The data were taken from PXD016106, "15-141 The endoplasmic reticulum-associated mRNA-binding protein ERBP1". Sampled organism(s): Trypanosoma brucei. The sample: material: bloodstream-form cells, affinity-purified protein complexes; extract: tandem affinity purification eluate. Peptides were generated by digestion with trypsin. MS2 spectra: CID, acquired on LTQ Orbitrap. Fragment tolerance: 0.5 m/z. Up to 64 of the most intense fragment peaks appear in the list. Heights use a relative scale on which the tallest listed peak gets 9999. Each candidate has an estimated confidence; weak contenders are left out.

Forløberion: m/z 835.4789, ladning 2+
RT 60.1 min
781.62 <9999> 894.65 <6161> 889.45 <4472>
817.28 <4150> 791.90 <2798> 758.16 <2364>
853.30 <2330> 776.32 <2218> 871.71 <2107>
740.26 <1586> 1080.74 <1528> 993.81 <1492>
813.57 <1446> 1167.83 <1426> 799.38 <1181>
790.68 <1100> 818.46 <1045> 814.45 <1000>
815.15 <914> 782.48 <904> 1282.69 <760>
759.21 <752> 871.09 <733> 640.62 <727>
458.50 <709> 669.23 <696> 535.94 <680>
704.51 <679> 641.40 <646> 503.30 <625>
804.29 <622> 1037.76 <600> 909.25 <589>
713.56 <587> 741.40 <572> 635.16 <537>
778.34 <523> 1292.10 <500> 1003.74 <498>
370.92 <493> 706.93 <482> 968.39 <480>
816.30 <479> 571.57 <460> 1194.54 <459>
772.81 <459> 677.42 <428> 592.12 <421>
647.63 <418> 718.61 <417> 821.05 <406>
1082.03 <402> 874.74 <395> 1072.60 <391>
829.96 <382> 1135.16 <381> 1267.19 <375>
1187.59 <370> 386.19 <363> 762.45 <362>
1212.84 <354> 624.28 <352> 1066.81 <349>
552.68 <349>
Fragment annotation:
- y4, 458.50
- y5, 571.57
- y7, 781.62
- y8, 894.65
- y9, 993.81
- y10, 1080.74
- y11, 1167.83
- y12, 1282.69
- b6, 503.30
- b9, 776.32
- b10, 889.45
- b13, 1212.84
- b11-H2O, 968.39
- b13-H2O, 1194.54
- y7 M+1, 782.48
Proposed peptide: ASASADSSVLPLLGLIR, very strong, 99%
PTMs: none | Formula: C73H128N20O24 | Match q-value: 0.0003 | Source protein: Uncharacterized protein (Tb09.160.5670, Q38EI1) | Species: Trypanosoma brucei | Order not fixed by the main ion series: A1-A5, P11-L12, G14-R17